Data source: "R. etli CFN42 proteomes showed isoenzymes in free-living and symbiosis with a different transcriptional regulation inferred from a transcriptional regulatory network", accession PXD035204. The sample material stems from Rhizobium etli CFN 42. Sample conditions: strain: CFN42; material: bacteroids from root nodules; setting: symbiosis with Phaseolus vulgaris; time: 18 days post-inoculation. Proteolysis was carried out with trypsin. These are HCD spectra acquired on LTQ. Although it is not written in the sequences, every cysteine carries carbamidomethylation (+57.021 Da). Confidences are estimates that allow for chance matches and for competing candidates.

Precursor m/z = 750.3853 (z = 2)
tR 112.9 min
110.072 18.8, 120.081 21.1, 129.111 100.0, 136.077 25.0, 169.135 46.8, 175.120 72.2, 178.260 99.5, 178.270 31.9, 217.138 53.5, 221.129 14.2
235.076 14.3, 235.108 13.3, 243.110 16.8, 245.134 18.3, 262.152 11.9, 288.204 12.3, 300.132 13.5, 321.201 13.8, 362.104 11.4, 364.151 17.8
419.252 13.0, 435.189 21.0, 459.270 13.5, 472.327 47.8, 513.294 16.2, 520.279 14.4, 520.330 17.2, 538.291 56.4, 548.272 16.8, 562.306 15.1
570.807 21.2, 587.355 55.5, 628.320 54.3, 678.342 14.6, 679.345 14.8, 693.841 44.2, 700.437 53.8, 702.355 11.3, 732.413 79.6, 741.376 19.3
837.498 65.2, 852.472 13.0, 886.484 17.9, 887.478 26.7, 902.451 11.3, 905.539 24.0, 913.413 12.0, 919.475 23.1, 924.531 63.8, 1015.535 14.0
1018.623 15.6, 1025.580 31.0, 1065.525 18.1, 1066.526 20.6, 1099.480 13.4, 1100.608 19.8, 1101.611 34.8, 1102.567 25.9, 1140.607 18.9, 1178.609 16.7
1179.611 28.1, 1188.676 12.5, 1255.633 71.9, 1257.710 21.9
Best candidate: LMDDTSHIDAILR, 99%
Cleavages seen: 12 of 12 | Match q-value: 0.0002 | Protein's organism: Rhizobium etli | Observed mass: 1498.756 Da | Order not fixed by the main ion series: none
Labelled peaks: Imm-H (110.072); y1 (175.120); a2 (217.138); b2 (245.134); y2 (288.204); int(MDD) (362.104); y7++ (419.252); y4 (472.327); y9++ (513.294); y10++ (570.807); y5 (587.355); y11++ (628.320); y12++ (693.841); y6 (700.437); prec-H2O++ (741.376); y7 (837.498); b8 (913.413); y8 (924.531); y9 (1025.580); b10 (1099.480); y10 (1140.607); y11 (1255.633)